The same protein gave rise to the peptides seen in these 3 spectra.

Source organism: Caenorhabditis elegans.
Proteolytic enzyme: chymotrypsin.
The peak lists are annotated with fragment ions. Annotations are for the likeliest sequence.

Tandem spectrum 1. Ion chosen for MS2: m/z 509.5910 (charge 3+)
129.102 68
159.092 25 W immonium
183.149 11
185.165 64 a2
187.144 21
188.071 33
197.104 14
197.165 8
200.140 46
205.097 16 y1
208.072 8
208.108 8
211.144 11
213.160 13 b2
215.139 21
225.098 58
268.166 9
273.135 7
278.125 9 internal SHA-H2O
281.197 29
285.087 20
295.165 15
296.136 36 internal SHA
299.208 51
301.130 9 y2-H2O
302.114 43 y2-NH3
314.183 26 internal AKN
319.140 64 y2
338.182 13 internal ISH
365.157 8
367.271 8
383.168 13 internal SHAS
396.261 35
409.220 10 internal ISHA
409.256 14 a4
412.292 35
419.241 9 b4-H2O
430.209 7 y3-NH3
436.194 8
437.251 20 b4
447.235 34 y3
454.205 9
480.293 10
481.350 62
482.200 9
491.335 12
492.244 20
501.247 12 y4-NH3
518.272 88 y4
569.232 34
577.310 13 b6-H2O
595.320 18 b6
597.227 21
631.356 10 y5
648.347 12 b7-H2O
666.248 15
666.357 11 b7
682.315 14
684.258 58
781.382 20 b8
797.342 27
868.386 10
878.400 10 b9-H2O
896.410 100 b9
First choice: VISHASADDIAKNW
Confidence: 0.99
Runners-up: nothing close

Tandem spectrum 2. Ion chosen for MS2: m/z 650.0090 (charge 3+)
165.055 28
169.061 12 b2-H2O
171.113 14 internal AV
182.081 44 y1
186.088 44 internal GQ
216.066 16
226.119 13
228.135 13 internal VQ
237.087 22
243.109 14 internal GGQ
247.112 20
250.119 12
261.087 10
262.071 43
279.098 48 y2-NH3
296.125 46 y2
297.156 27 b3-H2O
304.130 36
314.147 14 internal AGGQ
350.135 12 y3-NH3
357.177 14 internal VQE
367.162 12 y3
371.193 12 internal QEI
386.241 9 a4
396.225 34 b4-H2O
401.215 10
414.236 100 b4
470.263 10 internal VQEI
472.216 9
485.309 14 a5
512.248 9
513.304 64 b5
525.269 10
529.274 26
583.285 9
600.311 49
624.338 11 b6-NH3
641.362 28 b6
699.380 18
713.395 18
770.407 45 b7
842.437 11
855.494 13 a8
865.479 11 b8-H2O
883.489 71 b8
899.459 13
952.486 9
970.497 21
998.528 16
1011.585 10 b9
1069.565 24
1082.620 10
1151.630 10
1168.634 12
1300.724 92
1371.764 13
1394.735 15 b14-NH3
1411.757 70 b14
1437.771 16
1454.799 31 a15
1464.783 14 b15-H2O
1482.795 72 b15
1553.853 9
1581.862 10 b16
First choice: ADKVVQEIKSAGGQAVANY
Confidence: 0.99
Runners-up: nothing close

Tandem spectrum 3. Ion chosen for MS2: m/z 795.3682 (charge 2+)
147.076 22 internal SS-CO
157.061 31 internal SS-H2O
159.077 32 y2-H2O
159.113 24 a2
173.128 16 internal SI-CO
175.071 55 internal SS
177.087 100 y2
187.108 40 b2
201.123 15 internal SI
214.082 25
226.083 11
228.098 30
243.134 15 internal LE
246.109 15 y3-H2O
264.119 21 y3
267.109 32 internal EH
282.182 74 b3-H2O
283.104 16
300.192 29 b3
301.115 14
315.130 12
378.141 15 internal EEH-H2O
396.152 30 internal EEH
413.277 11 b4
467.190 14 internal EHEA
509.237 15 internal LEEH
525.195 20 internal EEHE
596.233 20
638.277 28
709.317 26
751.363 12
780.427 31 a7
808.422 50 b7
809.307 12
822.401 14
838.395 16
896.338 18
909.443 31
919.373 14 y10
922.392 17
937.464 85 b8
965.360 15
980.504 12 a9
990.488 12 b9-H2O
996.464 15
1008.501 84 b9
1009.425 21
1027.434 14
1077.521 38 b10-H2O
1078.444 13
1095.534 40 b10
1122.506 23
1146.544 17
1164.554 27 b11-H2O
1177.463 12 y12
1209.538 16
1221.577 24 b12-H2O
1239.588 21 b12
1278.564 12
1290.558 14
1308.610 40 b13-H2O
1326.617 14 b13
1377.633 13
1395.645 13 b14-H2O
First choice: VSILEEHEASSGSSSA
Confidence: 0.99
Runners-up: nothing close

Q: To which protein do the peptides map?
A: SCP2 domain-containing protein (dhs-28, Q21481).

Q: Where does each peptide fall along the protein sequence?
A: ADKVVQEIKSAGGQAVANY (53-71), VISHASADDIAKNW (254-267), VSILEEHEASSGSSSA (290-305).

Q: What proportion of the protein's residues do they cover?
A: Sequence coverage is 11% (49 of 436 residues).